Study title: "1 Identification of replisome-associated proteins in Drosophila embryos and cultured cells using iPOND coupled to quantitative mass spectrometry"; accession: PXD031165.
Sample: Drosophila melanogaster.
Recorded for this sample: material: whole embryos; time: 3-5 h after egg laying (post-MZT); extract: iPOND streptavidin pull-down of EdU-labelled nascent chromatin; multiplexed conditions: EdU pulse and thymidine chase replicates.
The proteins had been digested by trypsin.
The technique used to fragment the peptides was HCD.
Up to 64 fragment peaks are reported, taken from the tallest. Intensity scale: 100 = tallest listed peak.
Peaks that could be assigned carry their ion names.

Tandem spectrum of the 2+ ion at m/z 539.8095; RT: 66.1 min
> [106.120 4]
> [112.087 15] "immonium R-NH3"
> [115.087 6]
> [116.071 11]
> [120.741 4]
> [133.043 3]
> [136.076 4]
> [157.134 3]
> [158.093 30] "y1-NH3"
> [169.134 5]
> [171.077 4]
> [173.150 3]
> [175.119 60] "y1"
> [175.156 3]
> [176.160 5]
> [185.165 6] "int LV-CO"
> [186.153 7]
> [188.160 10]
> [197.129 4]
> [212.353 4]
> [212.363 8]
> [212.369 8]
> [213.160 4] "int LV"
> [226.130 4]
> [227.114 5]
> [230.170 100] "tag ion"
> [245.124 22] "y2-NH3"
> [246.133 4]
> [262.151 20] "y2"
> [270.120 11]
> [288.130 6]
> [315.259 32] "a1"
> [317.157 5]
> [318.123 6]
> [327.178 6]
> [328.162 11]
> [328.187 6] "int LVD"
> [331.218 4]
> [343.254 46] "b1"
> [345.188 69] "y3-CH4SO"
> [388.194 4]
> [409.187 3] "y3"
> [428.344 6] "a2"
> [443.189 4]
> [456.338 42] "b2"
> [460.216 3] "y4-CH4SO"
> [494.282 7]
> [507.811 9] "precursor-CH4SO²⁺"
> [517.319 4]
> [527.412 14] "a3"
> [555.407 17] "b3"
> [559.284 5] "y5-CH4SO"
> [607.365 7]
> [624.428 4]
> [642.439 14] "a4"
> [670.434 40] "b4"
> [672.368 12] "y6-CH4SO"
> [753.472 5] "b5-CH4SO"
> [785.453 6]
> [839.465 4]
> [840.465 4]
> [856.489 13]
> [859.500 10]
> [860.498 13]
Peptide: [TMT6plex]-ILVDM[Oxidation]SR - 99%
Formula: C43[13C]4H84N11[15N]O14S | Intensity explained: 71% | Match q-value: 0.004 | Observed mass: 1077.604 Da